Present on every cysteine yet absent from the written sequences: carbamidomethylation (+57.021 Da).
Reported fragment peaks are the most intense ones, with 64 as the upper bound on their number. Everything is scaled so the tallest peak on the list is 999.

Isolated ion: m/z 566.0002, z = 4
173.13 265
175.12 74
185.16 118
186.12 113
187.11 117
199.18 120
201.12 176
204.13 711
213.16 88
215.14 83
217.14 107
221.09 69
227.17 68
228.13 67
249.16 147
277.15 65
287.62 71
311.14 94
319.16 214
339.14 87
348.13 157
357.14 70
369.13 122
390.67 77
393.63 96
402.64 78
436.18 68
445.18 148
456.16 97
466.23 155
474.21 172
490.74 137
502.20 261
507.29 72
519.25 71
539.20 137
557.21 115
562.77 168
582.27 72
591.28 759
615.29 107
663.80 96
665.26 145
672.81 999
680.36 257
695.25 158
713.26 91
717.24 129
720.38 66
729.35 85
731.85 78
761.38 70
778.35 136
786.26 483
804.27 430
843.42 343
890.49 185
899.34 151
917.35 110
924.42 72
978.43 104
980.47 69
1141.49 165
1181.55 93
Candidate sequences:
1. ACHSTCSIYGSGHYITFDGK (99%)
Mods: only the fixed ones | Mass error: +1.7 ppm | Bond coverage: 15 of 19 | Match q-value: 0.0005 | Observed mass: 2259.972 Da
Marked peaks:
204.13: y2
319.16: y3
466.23: y4
680.36: y6
843.42: y7
980.47: y8
490.74: y8^2
519.25: y9^2
562.77: y10^2
1181.55: y11
591.28: y11^2
672.81: y12^2
729.35: y13^2
369.13: b3
456.16: b4
557.21: b5
717.24: b6
804.27: b7
402.64: b7^2
917.35: b8
186.12: y2-H2O
187.11: y2-NH3
582.27: y11-H2O^2
663.80: y12-H2O^2
539.20: b5-H2O
786.26: b7-H2O
393.63: b7-H2O^2
899.34: b8-H2O
173.13: internal SI-CO
201.12: internal SI
215.14: internal IT
221.09: internal YG
249.16: internal IY-CO
277.15: internal IY
339.14: internal GSGH
445.18: internal SGHY

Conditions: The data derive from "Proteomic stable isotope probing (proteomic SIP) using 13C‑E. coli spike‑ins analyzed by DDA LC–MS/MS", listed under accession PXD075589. Experimental condition: organism: mouse gut microbiome with Escherichia coli spike-in; material: feces peptides spiked with E. coli peptides; treatment: 13C-labeled E. coli peptide spike-in; dose: 50 atom% 13C. The digestion used trypsin. Measured on Orbitrap Fusion (HCD).